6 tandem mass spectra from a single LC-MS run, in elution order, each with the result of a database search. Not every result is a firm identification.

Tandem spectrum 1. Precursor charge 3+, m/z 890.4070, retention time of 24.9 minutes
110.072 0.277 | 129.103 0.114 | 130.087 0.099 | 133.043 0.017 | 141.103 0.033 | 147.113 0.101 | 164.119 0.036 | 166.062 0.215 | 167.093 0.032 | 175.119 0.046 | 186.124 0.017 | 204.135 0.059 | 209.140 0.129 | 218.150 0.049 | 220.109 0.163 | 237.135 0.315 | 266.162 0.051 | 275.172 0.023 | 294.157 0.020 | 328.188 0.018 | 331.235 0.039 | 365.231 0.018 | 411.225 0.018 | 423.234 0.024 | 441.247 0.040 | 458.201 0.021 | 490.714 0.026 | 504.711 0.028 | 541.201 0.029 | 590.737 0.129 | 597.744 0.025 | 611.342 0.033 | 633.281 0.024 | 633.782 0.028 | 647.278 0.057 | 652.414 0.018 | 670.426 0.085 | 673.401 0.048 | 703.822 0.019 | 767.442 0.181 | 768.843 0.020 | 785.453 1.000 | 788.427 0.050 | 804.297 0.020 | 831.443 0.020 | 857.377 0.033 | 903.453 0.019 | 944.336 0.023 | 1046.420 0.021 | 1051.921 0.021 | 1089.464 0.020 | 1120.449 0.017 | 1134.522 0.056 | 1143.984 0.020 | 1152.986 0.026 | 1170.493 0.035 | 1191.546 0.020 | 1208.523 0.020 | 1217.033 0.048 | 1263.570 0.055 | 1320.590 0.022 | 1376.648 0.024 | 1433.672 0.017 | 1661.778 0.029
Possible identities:
1) VHKEC[Carbamidomethyl]C[Carbamidomethyl]H[Carbamidomethyl]GDLLEC[Carbamidomethyl]ADDRADLAK | about even, 55%
2) VHKE[Carbamidomethyl]C[Carbamidomethyl]C[Carbamidomethyl]HGDLLEC[Carbamidomethyl]ADDRADLAK | less likely, 15%
3) VHKEC[Carbamidomethyl]C[Carbamidomethyl]HGD[Carbamidomethyl]LLEC[Carbamidomethyl]ADDRADLAK | less likely, 5%
Peak assignments (first sequence): y1 = 147.113, y2 = 218.150, y3 = 331.235, y6 = 673.401, y7 = 788.427, y8 = 903.453, y10 = 1134.522, y11 = 1263.570, y12 = 1376.648, y15 = 1661.778, y19++ = 1152.986, y20++ = 1217.033, y21+++ = 857.377, b2 = 237.135, b3 = 365.231, b7++ = 504.711, b9++ = 590.737, b10++ = 647.278, b11++ = 703.822, y1-H2O = 129.103, y1-NH3 = 130.087, y19-H2O++ = 1143.984, y20-NH3++ = 1208.523, a2 = 209.140, internal-ADDR = 458.201, immonium H = 110.072, immonium C(cam) = 133.043

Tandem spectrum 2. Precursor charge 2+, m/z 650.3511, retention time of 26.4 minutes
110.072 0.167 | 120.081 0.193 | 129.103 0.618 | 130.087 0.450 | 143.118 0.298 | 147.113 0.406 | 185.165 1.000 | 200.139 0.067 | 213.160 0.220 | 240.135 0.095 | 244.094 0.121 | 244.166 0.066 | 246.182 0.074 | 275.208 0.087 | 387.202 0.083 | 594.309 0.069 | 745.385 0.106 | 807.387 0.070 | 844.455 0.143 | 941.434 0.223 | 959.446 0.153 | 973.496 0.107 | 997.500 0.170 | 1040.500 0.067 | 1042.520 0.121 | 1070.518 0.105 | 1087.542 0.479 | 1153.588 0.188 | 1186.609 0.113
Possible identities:
1) LVNEVTEFAKK + a sodium ion in place of a proton (+21.982 Da) (site open) | highly likely, 90%
Protein match: Albumin (ALB, P35747) | Taxon: Equus caballus
Peak assignments: y1 = 147.113, y2 = 275.208, y6 = 745.385, y7 = 844.455, y8 = 973.496, y9 = 1087.542, y10 = 1186.609, b2 = 213.160, b7 = 807.387, b10 = 1153.588, y1-H2O = 129.103, y1-NH3 = 130.087, y9-NH3 = 1070.518, a2 = 185.165, internal-AK = 200.139, internal-NE = 244.094, immonium F = 120.081

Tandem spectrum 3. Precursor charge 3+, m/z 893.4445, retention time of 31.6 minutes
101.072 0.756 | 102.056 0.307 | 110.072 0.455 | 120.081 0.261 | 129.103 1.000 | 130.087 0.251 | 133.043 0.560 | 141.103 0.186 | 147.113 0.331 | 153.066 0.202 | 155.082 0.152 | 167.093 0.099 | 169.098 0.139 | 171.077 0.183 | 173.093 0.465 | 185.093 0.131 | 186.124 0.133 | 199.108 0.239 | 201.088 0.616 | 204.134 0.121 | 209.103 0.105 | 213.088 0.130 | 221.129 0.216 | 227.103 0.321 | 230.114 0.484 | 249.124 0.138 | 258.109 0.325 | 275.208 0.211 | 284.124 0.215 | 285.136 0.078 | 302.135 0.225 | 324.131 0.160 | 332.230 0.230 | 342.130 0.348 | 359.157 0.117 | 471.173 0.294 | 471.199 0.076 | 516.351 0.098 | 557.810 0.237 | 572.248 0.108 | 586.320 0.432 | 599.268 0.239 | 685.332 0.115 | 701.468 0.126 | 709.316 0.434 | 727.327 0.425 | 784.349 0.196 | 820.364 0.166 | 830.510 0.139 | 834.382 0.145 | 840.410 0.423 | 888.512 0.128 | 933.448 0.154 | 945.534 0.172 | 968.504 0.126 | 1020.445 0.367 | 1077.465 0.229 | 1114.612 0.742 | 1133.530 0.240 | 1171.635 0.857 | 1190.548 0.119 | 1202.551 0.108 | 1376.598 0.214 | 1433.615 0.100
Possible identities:
1) AETFTFHADIC[Carbamidomethyl]TLPEDEK[Carbamidomethyl]QIKK | more likely than not, 70%
Peak assignments: y1 = 147.113, y2 = 275.208, y4 = 516.351, y5 = 701.468, y6 = 830.510, y7 = 945.534, y9 = 1171.635, y9++ = 586.320, b2 = 201.088, b3 = 302.135, b7 = 834.382, b9 = 1020.445, b10 = 1133.530, y1-H2O = 129.103, y1-NH3 = 130.087, b3-H2O = 284.124, b12-H2O = 1376.598, a2 = 173.093, internal-HAD = 324.131, internal-PED = 342.130, internal-PEDE = 471.173, internal-FHAD = 471.199, internal-PEDEK[Carbamidomethyl]Q = 784.349, immonium Q = 101.072, immonium E = 102.056, immonium H = 110.072, immonium F = 120.081, immonium C(cam) = 133.043

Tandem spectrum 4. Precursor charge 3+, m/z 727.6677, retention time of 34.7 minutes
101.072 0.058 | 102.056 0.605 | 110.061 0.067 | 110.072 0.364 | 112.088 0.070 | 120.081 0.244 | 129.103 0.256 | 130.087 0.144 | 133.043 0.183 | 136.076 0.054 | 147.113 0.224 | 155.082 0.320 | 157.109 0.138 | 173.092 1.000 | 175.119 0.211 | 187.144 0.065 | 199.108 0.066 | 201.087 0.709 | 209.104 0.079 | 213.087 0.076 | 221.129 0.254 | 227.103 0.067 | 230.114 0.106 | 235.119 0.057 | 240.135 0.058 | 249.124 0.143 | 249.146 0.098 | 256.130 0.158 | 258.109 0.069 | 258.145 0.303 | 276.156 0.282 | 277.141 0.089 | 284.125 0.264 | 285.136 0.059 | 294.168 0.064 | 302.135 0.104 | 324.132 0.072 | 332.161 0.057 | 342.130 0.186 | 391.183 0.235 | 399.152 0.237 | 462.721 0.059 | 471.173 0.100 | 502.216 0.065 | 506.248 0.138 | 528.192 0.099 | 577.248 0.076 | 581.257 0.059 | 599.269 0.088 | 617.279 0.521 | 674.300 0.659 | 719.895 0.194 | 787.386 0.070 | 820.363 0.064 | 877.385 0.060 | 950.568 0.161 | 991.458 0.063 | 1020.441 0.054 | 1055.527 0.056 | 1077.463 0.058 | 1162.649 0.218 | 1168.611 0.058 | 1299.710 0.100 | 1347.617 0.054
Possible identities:
1) AETFTFHADIC[Carbamidomethyl]TLPE[Carbamidomethyl]DEK | less likely, 30%
2) AETFTFHAD[Carbamidomethyl]IC[Carbamidomethyl]TLPEDEK | less likely, 25%
3) AETFTFH[Carbamidomethyl]ADIC[Carbamidomethyl]TLPEDEK | less likely, 15%
Peak assignments (first sequence): y1 = 147.113, y2 = 276.156, y3 = 391.183, y4 = 577.248, y5 = 674.300, y6 = 787.386, y11 = 1347.617, b2 = 201.087, b3 = 302.135, b9 = 1020.441, y1-H2O = 129.103, y1-NH3 = 130.087, y2-H2O = 258.145, b3-H2O = 284.125, a2 = 173.092, internal-HA = 209.104, internal-TF-CO = 221.129, internal-TF = 249.124, internal-FH = 285.136, internal-HAD = 324.132, internal-PE[Carbamidomethyl]D = 399.152, internal-PE[Carbamidomethyl]DE = 528.192, immonium E = 102.056, immonium H = 110.072, immonium F = 120.081, immonium C(cam) = 133.043

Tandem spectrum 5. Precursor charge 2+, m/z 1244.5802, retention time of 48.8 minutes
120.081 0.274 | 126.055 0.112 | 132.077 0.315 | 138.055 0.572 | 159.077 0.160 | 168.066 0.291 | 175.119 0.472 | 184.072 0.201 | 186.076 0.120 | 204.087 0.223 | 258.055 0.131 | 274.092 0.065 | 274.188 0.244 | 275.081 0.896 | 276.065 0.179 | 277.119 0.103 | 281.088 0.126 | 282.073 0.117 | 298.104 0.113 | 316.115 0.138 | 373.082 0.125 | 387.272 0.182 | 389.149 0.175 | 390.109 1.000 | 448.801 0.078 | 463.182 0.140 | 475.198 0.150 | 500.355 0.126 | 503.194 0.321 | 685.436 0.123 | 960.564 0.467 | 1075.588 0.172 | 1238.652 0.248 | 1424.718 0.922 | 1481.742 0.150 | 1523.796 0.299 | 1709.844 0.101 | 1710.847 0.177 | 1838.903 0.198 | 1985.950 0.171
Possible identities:
1) NC[Carbamidomethyl]DLFEE[Carbamidomethyl]VGEYDFQNALIVR | more likely than not, 70%
Peak assignments: y1 = 175.119, y2 = 274.188, y3 = 387.272, y4 = 500.355, y6 = 685.436, y8 = 960.564, y9 = 1075.588, y10 = 1238.652, y12 = 1424.718, y13 = 1523.796, y14 = 1709.844, y15 = 1838.903, y16 = 1985.950, b2 = 275.081, b3 = 390.109, b4 = 503.194, b2-NH3 = 258.055, b3-NH3 = 373.082, a4 = 475.198, internal-C[Carbamidomethyl]D = 276.065, internal-FE = 277.119, internal-EE[Carbamidomethyl]-H2O = 298.104, internal-EE[Carbamidomethyl] = 316.115, internal-C[Carbamidomethyl]DL = 389.149, internal-FEE[Carbamidomethyl] = 463.182, immonium F = 120.081, y14 13C = 1710.847

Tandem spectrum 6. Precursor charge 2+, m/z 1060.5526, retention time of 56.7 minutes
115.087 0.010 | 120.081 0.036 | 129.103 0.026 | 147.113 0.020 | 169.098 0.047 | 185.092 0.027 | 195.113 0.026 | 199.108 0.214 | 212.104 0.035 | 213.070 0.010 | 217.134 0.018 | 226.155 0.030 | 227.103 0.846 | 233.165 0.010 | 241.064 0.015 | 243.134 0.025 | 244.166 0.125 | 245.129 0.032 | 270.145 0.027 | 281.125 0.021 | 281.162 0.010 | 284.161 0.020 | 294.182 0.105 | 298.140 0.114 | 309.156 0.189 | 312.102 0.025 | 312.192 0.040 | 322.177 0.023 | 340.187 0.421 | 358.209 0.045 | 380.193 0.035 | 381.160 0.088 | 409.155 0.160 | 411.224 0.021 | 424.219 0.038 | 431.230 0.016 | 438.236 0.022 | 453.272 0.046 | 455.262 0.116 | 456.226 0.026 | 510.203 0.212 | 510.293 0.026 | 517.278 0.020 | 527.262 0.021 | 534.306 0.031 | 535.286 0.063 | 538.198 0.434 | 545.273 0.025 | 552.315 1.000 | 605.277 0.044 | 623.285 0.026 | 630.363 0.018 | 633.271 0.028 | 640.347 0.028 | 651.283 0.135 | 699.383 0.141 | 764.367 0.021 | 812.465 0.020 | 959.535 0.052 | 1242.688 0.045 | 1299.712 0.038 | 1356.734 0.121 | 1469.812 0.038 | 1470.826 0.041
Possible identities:
1) C[Pyro-carbamidomethyl]PAPELLGGPSVFIFPPNPK | more likely than not, 75%
Peak assignments: y1 = 147.113, y2 = 244.166, y3 = 358.209, y4 = 455.262, y5 = 552.315, y6 = 699.383, y7 = 812.465, y8 = 959.535, y11 = 1242.688, y12 = 1299.712, y13 = 1356.734, y14 = 1469.812, b2 = 241.064, b3 = 312.102, b4 = 409.155, b5 = 538.198, b6 = 651.283, b7 = 764.367, y1-H2O = 129.103, y2-H2O = 226.155, y4-NH3 = 438.236, y5-NH3 = 535.286, b6-H2O = 633.271, a2 = 213.070, a4 = 381.160, a5 = 510.203, a6 = 623.285, internal-PA = 169.098, internal-PS = 185.092, internal-PP = 195.113, internal-PE-CO = 199.108, internal-PN = 212.104, internal-FP-CO = 217.134, internal-PE = 227.103, internal-EL = 243.134, internal-FP = 245.129, internal-PSV = 284.161, internal-APE = 298.140, internal-PPN = 309.156, internal-PEL-H2O = 322.177, internal-PEL = 340.187, internal-APEL = 411.224, internal-PSVF = 431.230, internal-PELL = 453.272, internal-FPPN = 456.226, internal-PELLG = 510.293, immonium F = 120.081, y14 13C = 1470.826

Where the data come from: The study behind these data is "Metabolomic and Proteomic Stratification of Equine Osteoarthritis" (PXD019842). The analysed material came from Equus caballus. Conditions of this sample: material: synovial fluid; extract: native (no depletion). Proteolysis: trypsin. MS/MS acquired on Q Exactive.